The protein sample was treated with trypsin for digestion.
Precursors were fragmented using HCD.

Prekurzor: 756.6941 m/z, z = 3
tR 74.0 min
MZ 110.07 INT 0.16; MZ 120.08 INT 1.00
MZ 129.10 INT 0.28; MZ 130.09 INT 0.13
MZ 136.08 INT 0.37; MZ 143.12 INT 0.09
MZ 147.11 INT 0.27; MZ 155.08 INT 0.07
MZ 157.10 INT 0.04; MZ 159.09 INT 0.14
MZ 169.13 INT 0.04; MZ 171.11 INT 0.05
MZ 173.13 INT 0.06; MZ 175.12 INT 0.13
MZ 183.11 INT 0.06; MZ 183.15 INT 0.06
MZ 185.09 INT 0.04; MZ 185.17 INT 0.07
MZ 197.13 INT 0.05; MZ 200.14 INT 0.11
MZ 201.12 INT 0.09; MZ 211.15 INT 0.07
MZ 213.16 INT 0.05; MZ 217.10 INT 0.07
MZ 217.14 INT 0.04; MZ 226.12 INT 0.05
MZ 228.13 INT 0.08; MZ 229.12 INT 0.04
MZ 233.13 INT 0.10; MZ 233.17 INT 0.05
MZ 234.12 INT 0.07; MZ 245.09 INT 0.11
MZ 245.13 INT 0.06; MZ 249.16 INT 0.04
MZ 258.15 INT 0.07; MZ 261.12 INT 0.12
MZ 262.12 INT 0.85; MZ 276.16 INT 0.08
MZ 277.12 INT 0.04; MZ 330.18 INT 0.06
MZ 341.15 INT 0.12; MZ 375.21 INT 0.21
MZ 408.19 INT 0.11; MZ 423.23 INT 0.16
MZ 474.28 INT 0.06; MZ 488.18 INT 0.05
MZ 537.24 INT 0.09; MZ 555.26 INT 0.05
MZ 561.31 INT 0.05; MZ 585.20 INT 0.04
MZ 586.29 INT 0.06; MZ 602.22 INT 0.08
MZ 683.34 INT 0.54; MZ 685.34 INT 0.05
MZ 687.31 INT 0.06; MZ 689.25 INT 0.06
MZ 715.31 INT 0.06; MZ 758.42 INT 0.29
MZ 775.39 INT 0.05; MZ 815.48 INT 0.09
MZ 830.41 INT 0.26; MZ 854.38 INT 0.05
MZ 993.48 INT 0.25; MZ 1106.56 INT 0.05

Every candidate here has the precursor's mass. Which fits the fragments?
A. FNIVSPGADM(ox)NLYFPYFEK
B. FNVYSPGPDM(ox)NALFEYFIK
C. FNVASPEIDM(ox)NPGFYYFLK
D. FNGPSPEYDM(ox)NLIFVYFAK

Candidate A: FNIVSPGADM(ox)NLYFPYFEK.

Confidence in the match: very high
Peak annotations: immonium F = 120.08, y1-H2O+ = 129.10, y1-NH3+ = 130.09, immonium Y = 136.08, y1+ = 147.11, internal-PG = 155.08, internal-SP-CO = 157.10, internal-SP = 185.09, internal-IV-CO = 185.17, internal-NI-CO = 200.14, internal-IV = 213.16, internal-FP-CO = 217.14, internal-PGA = 226.12, internal-NI = 228.13, internal-PY-CO = 233.13, a2+ = 234.12, b2-NH3+ = 245.09, internal-FP = 245.13, y2-H2O+ = 258.15, internal-PY = 261.12, b2+ = 262.12, y2+ = 276.16, internal-FE = 277.12, internal-PGAD = 341.15, b3+ = 375.21, y3+ = 423.23, b4+ = 474.28, internal-PGADM(ox) = 488.18, internal-PYFE = 537.24, b5+ = 561.31, y4+ = 586.29, y5+ = 683.34, y6+ = 830.41, y7+ = 993.48, y8+ = 1106.56